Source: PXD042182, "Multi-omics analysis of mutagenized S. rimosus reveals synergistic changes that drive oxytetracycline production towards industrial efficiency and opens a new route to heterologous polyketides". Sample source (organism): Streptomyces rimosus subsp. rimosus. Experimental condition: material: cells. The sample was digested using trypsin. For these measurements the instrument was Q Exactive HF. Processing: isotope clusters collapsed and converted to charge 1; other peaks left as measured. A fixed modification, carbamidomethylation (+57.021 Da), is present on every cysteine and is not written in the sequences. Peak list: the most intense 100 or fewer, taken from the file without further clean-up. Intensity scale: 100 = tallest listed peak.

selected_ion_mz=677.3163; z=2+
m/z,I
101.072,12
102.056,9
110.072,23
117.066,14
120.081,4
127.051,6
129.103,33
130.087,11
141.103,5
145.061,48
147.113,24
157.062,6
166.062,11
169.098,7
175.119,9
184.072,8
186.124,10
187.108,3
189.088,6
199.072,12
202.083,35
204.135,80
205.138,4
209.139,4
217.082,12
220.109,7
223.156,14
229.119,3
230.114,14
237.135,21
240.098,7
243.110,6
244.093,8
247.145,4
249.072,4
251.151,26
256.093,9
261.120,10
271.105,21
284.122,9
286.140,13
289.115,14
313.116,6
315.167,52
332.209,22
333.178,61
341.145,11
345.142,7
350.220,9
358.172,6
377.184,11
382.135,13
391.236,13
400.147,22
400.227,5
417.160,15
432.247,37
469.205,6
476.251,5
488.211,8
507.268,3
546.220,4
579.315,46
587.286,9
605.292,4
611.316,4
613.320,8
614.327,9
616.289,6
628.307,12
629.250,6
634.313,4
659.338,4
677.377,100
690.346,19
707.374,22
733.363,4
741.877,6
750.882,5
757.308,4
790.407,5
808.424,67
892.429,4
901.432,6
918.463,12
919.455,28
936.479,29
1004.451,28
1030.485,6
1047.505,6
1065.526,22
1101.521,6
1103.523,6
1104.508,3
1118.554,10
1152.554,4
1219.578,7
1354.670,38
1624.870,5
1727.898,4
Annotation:
101.072	Q immonium
102.056	E immonium
117.066	a2
120.081	F immonium
127.051	b2-H2O
129.103	y1-H2O
130.087	y1-NH3
145.061	b2
147.113	y1
184.072	b3-H2O
186.124	y2-H2O
187.108	y2-NH3
189.088	int(SE-CO)
199.072	int(SE-H2O)
202.083	b3
204.135	y2
205.138	y2 iso1
217.082	int(SE)
229.119	int(VE)
230.114	int(QT)
247.145	int(FV)
261.120	a4
271.105	b4-H2O
286.140	int(VEG)
289.115	b4
315.167	y3-H2O
333.178	y3
345.142	int(SEQ)
358.172	int(QTQ)
377.184	int(TQF)
400.147	b5-H2O
432.247	y4
476.251	int(TQFV)
546.220	b6
579.315	y5
605.292	y11++
629.250	b7-H2O
690.346	y6-NH3
707.374	y6
757.308	b8-H2O
790.407	y7-H2O
808.424	y7
918.463	y8-H2O
919.455	y8-NH3
936.479	y8
1047.505	y9-H2O
1065.526	y9
1152.554	y10
Best match: SGGSEQTQFVEGK 99%
Modifications: none
Theoretical neutral mass: 1352.6208 Da
Mass error: -2.0 ppm
Share of listed intensity explained: 61%
Cleavages seen: 11 of 12
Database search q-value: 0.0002
Protein match: Thiol:disulfide interchange protein CycY (cycY, A0ABY3Z4K3)
Protein's organism: Streptomyces rimosus
Observed mass: 1352.618 Da
Residues the ladder does not order: S1-G2